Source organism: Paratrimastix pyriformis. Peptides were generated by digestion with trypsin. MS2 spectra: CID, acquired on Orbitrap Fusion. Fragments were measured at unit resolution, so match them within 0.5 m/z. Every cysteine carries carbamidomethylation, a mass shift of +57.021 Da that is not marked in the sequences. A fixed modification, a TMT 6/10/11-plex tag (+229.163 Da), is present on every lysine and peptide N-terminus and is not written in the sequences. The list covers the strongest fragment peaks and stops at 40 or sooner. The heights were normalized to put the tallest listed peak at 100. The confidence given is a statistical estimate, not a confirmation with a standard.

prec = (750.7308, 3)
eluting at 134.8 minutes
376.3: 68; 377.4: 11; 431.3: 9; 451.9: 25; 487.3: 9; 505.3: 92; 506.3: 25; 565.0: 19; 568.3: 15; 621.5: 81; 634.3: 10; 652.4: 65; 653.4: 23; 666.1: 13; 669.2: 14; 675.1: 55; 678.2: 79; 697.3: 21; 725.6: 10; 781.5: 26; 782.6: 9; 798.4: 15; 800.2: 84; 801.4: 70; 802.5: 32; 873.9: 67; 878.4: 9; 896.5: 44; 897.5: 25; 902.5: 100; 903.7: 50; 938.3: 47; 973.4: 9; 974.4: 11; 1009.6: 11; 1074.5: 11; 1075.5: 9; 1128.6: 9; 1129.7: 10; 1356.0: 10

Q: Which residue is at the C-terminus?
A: Lysine, written K.

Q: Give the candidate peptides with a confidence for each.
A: NSPCITPELLDEFEK 0.99

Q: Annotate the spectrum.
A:
- 376.3: y(1)
- 377.4: y(1) iso1
- 431.3: b(2)
- 451.9: b(6)++
- 487.3: y(2)-H2O
- 505.3: y(2)
- 506.3: y(2) iso1
- 565.0: b(8)++
- 621.5: b(9)++
- 652.4: y(3)
- 653.4: y(3) iso1
- 666.1: y(9)-H2O++
- 675.1: y(9)++
- 678.2: b(10)++
- 725.6: y(10)++
- 781.5: y(4)
- 782.6: y(4) iso1
- 800.2: b(12)++
- 801.4: b(5)
- 802.5: b(5) iso1
- 873.9: b(13)++
- 878.4: y(5)-H2O
- 896.5: y(5)
- 897.5: y(5) iso1
- 902.5: b(6)
- 903.7: b(6) iso1
- 938.3: b(14)++
- 1009.6: y(6)
- 1128.6: b(8)